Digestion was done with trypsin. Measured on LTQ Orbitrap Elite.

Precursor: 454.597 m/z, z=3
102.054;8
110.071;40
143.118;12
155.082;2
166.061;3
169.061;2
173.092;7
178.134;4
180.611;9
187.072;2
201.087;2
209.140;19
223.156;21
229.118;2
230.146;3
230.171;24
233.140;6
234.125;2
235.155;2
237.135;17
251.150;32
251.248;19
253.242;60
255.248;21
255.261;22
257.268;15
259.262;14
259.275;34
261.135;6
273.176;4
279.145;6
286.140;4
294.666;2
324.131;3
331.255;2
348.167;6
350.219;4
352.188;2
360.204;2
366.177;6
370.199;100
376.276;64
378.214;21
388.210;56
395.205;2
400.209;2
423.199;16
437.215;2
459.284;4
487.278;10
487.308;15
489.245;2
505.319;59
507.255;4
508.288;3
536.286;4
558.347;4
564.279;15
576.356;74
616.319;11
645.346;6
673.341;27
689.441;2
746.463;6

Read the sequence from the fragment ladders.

The neutral mass calculated from the precursor m/z 454.597 and charge 3+ is 1360.769 Da.

y fragments, read from the C-terminus, starting with one water and one proton (19.018):
y1 376.276: +357.258 = K(+229.16)
y2 505.319: +129.043 = E
y3 576.356: +71.037 = A
y4 689.441: +113.085 = L/I
y5 746.463: +57.022 = G
Going from the last y ion to the whole peptide (MH+): 615.31 = a stretch that the mass alone does not identify

b series from the N-terminal end, starting value H+ (1.007):
b2 251.150: +250.143 = a gap consistent with H + L/I
b3 388.210: +137.060 = H
b4 487.278: +99.068 = V
b5 616.319: +129.041 = E
b6 673.341: +57.022 = G

Together the steps give {250.143}HVEGLAEK(+229.16), with each open stretch written as its mass. Mass does not tell L from I, so L stands for either.

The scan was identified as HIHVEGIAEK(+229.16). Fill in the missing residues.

Gap 250.143 -> HI (250.143)
Calculated mass 1360.767 Da; observed 1360.769 Da.

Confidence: very strong
Assignments: 102.054 -> immonium E, 110.071 -> immonium H, 169.061 -> int. EG-H2O, 173.092 -> int. AE-CO, 187.072 -> int. EG, 201.087 -> int. AE, 209.140 -> int. HV-CO, 223.156 -> a2, 229.118 -> int. VE, 230.171 -> whole tag, 233.140 -> b2-H2O, 237.135 -> int. HV, 251.150 -> b2, 286.140 -> int. VEG, 348.167 -> int. HVE-H2O, 350.219 -> int. IHV, 366.177 -> int. HVE, 370.199 -> b3-H2O, 376.276 -> y1, 388.210 -> b3, 423.199 -> int. HVEG, 459.284 -> a4, 487.278 -> b4, 487.308 -> y2-H2O, 505.319 -> y2, 558.347 -> y3-H2O, 576.356 -> y3, 616.319 -> b5, 645.346 -> a6, 673.341 -> b6, 689.441 -> y4, 746.463 -> y5